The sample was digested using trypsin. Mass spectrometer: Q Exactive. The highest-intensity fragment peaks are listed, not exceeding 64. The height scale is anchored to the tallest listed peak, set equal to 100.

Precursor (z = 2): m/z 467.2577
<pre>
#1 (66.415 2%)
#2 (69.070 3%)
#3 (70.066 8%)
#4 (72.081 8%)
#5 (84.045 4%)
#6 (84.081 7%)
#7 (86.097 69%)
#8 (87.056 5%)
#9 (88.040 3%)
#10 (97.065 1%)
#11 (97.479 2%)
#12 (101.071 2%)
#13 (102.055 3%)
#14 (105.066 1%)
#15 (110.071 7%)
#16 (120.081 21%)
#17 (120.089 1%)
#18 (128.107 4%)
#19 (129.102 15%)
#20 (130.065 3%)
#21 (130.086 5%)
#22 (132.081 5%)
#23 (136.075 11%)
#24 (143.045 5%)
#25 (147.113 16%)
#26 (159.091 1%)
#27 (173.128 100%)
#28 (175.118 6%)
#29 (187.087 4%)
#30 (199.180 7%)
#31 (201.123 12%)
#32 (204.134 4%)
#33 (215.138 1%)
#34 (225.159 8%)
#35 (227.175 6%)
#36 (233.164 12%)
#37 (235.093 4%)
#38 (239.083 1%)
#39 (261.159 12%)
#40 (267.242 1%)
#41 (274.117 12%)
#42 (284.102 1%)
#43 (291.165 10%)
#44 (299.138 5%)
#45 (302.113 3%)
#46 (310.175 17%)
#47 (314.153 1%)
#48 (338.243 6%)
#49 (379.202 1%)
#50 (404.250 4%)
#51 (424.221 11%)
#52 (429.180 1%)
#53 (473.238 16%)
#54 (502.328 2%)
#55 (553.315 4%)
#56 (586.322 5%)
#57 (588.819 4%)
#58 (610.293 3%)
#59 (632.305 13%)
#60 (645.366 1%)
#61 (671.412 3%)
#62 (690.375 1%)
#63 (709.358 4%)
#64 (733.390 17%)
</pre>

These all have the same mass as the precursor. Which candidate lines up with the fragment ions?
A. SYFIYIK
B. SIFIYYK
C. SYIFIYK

Answer B: SIFIYYK.

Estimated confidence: 99%
Ion assignments: 84.081 -> immonium K-NH3, 86.097 -> immonium L/I, 120.081 -> immonium F, 129.102 -> y1-H2O, 130.086 -> y1-NH3, 136.075 -> immonium Y, 147.113 -> y1, 173.128 -> a2, 201.123 -> b2, 233.164 -> int. IF-CO, 261.159 -> int. IF, 310.175 -> y2, 424.221 -> int. FIY, 473.238 -> y3, 586.322 -> y4, 733.390 -> y5